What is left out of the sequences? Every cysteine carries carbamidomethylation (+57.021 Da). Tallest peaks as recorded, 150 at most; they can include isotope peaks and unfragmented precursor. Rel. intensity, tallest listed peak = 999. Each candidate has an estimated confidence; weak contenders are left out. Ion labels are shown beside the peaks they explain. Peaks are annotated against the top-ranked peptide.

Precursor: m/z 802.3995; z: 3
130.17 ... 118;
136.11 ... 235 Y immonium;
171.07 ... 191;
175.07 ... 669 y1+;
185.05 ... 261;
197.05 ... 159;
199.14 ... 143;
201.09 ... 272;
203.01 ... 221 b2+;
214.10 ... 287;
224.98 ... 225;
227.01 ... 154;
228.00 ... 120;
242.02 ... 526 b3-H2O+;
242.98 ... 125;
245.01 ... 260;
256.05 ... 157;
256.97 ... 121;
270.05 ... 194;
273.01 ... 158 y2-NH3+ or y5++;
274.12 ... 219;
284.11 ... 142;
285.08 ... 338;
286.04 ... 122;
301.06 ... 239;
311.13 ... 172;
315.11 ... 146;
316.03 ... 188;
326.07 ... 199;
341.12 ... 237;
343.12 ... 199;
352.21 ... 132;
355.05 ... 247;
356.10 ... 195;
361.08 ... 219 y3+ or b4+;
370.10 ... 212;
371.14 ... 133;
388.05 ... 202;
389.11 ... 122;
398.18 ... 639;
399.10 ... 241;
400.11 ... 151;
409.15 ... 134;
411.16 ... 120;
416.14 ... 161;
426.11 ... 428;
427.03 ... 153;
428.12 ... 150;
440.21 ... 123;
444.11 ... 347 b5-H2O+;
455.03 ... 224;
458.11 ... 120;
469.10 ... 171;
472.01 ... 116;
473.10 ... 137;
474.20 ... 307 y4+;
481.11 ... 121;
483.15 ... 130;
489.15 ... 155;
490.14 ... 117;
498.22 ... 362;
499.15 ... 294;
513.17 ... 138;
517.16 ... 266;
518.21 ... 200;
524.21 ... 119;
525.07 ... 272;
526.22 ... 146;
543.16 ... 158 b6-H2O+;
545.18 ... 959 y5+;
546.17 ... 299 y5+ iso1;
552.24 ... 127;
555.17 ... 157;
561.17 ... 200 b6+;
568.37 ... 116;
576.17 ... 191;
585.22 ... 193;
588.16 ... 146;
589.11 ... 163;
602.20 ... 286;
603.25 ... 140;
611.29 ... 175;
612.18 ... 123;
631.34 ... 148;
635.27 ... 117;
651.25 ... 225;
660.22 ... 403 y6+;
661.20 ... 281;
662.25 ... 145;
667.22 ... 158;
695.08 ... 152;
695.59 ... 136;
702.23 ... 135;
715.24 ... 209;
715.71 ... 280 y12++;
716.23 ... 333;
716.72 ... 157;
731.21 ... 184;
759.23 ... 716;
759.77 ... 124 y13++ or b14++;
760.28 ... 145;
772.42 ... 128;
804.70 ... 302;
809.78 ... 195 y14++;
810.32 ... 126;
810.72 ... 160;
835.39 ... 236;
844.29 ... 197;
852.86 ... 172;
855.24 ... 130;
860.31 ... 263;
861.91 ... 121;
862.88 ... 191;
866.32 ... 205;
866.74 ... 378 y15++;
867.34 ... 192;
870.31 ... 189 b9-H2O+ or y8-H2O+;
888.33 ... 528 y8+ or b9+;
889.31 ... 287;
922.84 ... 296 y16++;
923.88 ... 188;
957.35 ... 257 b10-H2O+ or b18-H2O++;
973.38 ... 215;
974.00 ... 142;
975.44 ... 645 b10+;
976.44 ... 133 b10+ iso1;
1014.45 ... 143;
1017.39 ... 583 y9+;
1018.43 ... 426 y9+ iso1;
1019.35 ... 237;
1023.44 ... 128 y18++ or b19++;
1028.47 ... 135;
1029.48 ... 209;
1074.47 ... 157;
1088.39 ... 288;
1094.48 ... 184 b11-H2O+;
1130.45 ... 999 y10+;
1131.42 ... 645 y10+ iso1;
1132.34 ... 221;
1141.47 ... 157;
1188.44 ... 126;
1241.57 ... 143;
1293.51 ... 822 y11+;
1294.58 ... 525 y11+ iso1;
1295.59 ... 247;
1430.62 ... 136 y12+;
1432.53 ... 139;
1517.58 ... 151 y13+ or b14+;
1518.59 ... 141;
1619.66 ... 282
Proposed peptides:
1. DSGTTVLITSHYLEEVDALADR (confidence 0.99)
Mods: none; Monoisotopic mass: 2404.1758 Da; Mass error: +0.4 ppm; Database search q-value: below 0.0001; Protein match: Daunorubicin resistance ABC transporter ATPase subunit (Tery_4160, Q10X58); Taxon: Trichodesmium erythraeum; Neutral mass: 2404.177 Da; Residues whose order the peaks leave open: D1-S2, G3-V6, T9-S10, E14-V16, L19-D21

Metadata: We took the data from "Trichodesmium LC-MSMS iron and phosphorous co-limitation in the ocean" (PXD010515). Sample from Trichodesmium erythraeum IMS101. Conditions of this sample: strain: IMS101. The sample was digested using trypsin. What were the spectra measured on? Orbitrap Fusion. The fragment scans are low resolution (about ±0.5 m/z).